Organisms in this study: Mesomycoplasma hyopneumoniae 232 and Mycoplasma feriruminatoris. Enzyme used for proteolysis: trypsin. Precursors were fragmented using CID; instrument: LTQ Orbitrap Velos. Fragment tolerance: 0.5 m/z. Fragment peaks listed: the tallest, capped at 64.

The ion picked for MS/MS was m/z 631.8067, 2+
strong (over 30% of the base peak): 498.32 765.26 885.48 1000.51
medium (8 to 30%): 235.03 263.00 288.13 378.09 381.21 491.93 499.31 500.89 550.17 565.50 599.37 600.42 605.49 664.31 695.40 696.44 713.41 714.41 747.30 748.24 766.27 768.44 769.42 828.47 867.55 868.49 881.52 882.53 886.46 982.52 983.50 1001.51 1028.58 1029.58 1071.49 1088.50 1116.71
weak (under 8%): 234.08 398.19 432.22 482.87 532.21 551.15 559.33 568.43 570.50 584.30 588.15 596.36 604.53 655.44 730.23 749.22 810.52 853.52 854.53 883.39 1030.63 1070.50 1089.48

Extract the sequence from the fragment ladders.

The precursor has m/z 631.8067 and charge 2+, which gives a neutral mass of 1261.599 Da.

Reading from the C-terminal end, the y series starts at water plus a proton (19.018):
y2 288.13: +269.11 = maybe L/I + R; order not shown
y4 498.32: +210.19 = maybe L/I + P; order not shown
y5 599.37: +101.05 = T
y6 713.41: +114.04 = N
y7 828.47: +115.06 = D
y8 885.48: +57.01 = G
y9 1000.51: +115.03 = D
Interval from the last y ion to the full peptide (MH+): 262.10 = maybe D + F, or D + M(+15.99), or M + M, or V + Y; order not shown

In the b series, reading runs from the N-terminus and begins at a proton (1.007):
b2 263.00: +261.99 = maybe D + F, or D + M(+15.99), or M + M, or V + Y; order not shown
b3 378.09: +115.09 = D
b5 550.17: +172.08 = maybe A + T, or D + G; order not shown
b6 664.31: +114.14 = N
b7 765.26: +100.95 = T
b? 1088.50: +323.24 = maybe C(+57.02) + Y, or H + W; order not shown
What remains between the final b ion and the whole peptide (MH+, less water)? 156.10 = R

From b 1088.50, y 288.13 and the neutral mass: 113.02 = L/I

Together the steps give {261.99}DGDNT{210.19}LR, with each open stretch written as its mass. I and L are not distinguished.

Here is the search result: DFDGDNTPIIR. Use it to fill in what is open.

DF accounts for the 261.99 gap (calc. 262.095).
PI accounts for the 210.19 gap (calc. 210.137).
Calculated mass 1261.594 Da; observed 1261.599 Da.

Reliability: near certain, 99%
Peak assignments:
- y2, 288.13
- y4, 498.32
- y5, 599.37
- y6, 713.41
- y7, 828.47
- y8, 885.48
- y9, 1000.51
- y9(2+), 500.89
- b2, 263.00
- b3, 378.09
- b5, 550.17
- b6, 664.31
- b7, 765.26
- b10, 1088.50
- y6-H2O, 695.40
- y7-H2O, 810.52
- y9-H2O, 982.52
- b5-H2O, 532.21
- b7-H2O, 747.30
- b7-NH3, 748.24
- b10-H2O, 1070.50
- b10-NH3, 1071.49
- a2, 235.03
- y4 13C, 499.31
- b5 13C, 551.15
- y5 13C, 600.42
- y6 13C, 714.41
- b7-NH3 13C, 749.22
- b7 13C, 766.27
- y8 13C, 886.46
- y9 13C, 1001.51
- b10 13C, 1089.48